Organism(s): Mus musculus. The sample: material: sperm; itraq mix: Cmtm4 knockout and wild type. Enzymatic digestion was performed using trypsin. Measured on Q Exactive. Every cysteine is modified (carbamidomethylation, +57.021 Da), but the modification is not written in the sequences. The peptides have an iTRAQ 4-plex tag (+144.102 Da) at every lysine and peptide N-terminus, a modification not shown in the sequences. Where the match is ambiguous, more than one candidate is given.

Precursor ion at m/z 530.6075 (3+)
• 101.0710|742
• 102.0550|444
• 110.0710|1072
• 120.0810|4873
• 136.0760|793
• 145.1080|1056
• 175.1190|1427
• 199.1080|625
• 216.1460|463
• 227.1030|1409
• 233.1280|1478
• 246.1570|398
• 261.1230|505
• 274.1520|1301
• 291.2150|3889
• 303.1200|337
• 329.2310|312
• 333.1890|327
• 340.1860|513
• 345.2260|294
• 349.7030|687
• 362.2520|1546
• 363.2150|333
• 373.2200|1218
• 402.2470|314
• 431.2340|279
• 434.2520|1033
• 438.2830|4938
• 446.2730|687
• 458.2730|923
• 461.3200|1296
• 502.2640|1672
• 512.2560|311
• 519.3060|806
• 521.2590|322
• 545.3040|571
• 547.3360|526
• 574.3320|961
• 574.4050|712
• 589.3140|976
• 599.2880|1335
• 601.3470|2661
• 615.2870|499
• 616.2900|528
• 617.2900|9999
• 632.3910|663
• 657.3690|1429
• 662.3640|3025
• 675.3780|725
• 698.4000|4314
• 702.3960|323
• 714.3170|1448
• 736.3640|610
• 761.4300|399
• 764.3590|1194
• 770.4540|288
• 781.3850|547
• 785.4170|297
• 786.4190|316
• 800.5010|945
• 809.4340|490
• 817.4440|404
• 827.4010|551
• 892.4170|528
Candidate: EVEDFQPYFK, probability 99%
Mods: only the fixed ones; Elemental formula: C70[13C]6H108N14[15N]2O21; Precursor error: -0.6 ppm; Bond coverage: 9 of 9; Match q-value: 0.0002; Neutral mass: 1588.801 Da; Order not shown by the fragments: none
Peak assignments:
• 101.0710|742 (imm Q)
• 102.0550|444 (imm E)
• 110.0710|1072 (?)
• 120.0810|4873 (imm F)
• 136.0760|793 (imm Y)
• 145.1080|1056 (tag ion)
• 175.1190|1427 (?)
• 199.1080|625 (?)
• 216.1460|463 (?)
• 227.1030|1409 (?)
• 233.1280|1478 (PY-28 internal)
• 246.1570|398 (a1)
• 261.1230|505 (PY internal)
• 274.1520|1301 (b1)
• 291.2150|3889 (y1)
• 303.1200|337 (?)
• 329.2310|312 (?)
• 333.1890|327 (?)
• 340.1860|513 (?)
• 345.2260|294 (a2)
• 349.7030|687 (y4^2+)
• 362.2520|1546 (?)
• 363.2150|333 (?)
• 373.2200|1218 (b2)
• 402.2470|314 (?)
• 431.2340|279 (?)
• 434.2520|1033 (?)
• 438.2830|4938 (y2)
• 446.2730|687 (?)
• 458.2730|923 (?)
• 461.3200|1296 (?)
• 502.2640|1672 (b3)
• 512.2560|311 (?)
• 519.3060|806 (?)
• 521.2590|322 (?)
• 545.3040|571 (?)
• 547.3360|526 (?)
• 574.3320|961 (?)
• 574.4050|712 (?)
• 589.3140|976 (?)
• 599.2880|1335 (?)
• 601.3470|2661 (y3)
• 615.2870|499 (?)
• 616.2900|528 (?)
• 617.2900|9999 (b4)
• 632.3910|663 (?)
• 657.3690|1429 (?)
• 662.3640|3025 (?)
• 675.3780|725 (?)
• 698.4000|4314 (y4)
• 702.3960|323 (?)
• 714.3170|1448 (?)
• 736.3640|610 (a5)
• 761.4300|399 (?)
• 764.3590|1194 (b5)
• 770.4540|288 (?)
• 781.3850|547 (?)
• 785.4170|297 (?)
• 786.4190|316 (?)
• 800.5010|945 (?)
• 809.4340|490 (y5-17)
• 817.4440|404 (?)
• 827.4010|551 (?)
• 892.4170|528 (b6)